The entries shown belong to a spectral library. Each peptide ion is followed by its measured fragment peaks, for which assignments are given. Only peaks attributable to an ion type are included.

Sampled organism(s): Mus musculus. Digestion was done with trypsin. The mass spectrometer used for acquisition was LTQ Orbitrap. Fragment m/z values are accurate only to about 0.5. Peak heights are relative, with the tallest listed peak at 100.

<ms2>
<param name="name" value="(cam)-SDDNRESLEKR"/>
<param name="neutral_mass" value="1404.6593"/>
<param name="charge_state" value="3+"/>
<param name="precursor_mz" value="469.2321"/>
<MZ>574.29 631.57 516.29 316.98 303.33 383.18 432.48 774.46 459.45 552.59 375.25 175.26 260.16 431.32 775.46 861.42 433.39 1103.57</MZ>
<I>100 47 39 35 22 16 16 12 8 7 7 6 6 5 5 5 4 3</I>
<label>"y9^2" "y10^2" "y8^2" "y5^2" "y2" "y9^3" "y3" "b6" "y7^2" "b9^2" "b3" "y1" "b2" "b7^2" "b6 13C" "b7" "y3 13C" "b9"</label>
</ms2>
Conf.: probable